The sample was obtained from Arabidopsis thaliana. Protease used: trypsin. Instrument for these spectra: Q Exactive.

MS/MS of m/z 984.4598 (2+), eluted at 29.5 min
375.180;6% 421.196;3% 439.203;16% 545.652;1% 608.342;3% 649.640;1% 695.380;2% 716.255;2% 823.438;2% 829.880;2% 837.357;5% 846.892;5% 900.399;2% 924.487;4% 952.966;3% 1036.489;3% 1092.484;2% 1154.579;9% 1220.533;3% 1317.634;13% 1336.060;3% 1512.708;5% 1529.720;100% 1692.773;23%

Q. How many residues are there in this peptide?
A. It contains 16 residues.

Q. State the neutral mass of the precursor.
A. Subtract 1.00728 from the m/z and multiply the result by 2: 1966.905 Da.

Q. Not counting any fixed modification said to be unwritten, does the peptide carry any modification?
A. Yes, this peptide has oxidation on M1.

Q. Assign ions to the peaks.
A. 421.20 is b3-18, 439.20 is b3, 608.34 is y5, 695.38 is y6, 823.44 is y7, 829.88 is b14^2, 846.89 is y14^2, 924.49 is y8, 1036.49 is y9-17, 1154.58 is y10, 1317.63 is y11, 1512.71 is y13-17, 1529.72 is y13, 1692.77 is y14

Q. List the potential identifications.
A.
1. M[+15.9949]KYPDYTETQSGLQYK	0.99

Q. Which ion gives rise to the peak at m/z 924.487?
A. m/z 924.487 = y8; the last 8 residues (TQSGLQYK), charge 1+.

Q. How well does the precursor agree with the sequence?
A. Expected m/z 984.4564; deviation +3.5 ppm.

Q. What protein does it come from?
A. Peptidyl-prolyl cis-trans isomerase FKBP19, chloroplastic (FKBP19, Q9LYR5), residues 107 to 122; the same sequence is also encoded elsewhere (other genes: 3).

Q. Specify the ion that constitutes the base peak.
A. mz=1529.720; ion=y13; description=the last 13 residues (PDYTETQSGLQYK), charge 1+